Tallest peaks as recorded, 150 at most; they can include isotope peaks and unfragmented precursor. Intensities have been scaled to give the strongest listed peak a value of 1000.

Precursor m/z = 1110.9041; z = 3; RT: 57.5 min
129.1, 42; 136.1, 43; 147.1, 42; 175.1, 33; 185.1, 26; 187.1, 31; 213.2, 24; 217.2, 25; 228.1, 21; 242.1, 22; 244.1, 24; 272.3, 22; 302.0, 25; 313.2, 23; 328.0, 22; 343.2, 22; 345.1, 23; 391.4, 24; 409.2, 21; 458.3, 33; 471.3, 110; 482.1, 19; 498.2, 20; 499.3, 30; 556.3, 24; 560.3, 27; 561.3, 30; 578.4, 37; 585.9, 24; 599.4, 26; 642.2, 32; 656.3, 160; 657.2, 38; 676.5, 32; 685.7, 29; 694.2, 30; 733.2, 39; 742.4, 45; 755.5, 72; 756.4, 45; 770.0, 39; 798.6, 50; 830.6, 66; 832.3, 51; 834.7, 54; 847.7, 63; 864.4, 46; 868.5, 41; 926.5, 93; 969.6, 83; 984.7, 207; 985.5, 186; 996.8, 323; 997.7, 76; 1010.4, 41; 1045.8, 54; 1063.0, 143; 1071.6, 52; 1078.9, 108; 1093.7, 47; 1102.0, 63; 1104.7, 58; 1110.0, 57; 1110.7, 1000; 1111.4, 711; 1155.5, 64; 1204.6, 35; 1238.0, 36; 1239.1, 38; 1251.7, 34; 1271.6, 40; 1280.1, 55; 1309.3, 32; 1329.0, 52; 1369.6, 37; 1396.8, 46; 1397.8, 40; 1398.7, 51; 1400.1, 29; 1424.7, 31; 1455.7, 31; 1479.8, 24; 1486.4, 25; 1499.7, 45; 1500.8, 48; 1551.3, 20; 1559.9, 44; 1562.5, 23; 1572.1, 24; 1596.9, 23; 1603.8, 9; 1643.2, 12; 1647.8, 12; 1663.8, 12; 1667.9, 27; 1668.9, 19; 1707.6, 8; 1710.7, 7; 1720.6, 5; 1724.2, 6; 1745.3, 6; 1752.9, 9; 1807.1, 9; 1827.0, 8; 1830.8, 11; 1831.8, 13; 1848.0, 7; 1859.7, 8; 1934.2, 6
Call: VLENAEGDRTTPSIIAYTQDGETLVGQPAKR picked at isotope +1
P(correct): 85%
Chemical formula: C142H233N41O51 | Share of listed intensity explained: 33% | Bond coverage: 19 of 30 | Residues whose order the peaks leave open: V1-L2, N4-G7, T10-P12, Q19-D20, G21-E22, V25-G26, P28-K30
Annotated peaks:
175.1	y(1)
471.3	y(4)
599.4	y(5)
755.5	y(7)
868.5	y(8)
969.6	y(9)
1155.5	y(11)
578.4	y(11)²⁺
1398.7	y(13)
1499.7	y(14)
832.3	y(15)²⁺
1251.7	y(23)²⁺
1309.3	y(24)²⁺
996.8	y(28)³⁺
213.2	b(2)
984.7	b(9)
642.2	b(12)²⁺
685.7	b(13)²⁺
742.4	b(14)²⁺
1596.9	b(15)
1667.9	b(16)
834.7	b(16)²⁺
1830.8	b(17)
1078.9	b(20)-H2O²⁺
185.1	a(2)
499.3	a(5)
1455.7	a(14)
656.3	b(6) or y(6)
1104.7	prec-H2O³⁺
136.1	imm(Y)
756.4	y(7) iso1
1500.8	y(14) iso1
1668.9	b(16) iso1
1831.8	b(17) iso1

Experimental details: Enzymatic digestion was performed using trypsin. Tandem mass spectra were obtained on Orbitrap Fusion by means of HCD fragmentation. Fragments were measured at unit resolution, so match them within 0.5 m/z.